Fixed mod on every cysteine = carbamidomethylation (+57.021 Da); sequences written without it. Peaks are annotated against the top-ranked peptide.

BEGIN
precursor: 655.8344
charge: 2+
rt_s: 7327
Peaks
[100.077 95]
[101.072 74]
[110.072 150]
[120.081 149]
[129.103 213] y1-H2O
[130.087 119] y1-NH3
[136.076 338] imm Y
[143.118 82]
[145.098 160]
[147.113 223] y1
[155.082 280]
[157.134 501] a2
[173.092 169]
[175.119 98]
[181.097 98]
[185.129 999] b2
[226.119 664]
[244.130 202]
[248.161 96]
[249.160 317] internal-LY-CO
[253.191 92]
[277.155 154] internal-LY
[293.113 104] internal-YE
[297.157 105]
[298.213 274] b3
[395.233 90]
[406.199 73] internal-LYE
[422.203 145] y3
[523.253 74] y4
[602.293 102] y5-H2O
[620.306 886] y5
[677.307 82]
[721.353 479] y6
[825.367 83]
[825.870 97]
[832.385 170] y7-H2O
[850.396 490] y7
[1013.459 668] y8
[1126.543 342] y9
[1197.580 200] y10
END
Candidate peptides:
- IALYETPTGW(diox)K - 0.90
Modifications: dioxidation on W10
Elemental formula: C61H91N13O19
Calculated mass: 1309.6554 Da
Cleavages seen: 9 of 10
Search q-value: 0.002
Measured neutral mass: 1309.654 Da
Order not shown by the fragments: G9-W10

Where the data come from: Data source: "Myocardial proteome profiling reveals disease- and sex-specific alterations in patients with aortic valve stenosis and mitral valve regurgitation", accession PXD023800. The analysed material came from Homo sapiens. Digestion protease: trypsin. Peptides were fragmented with HCD.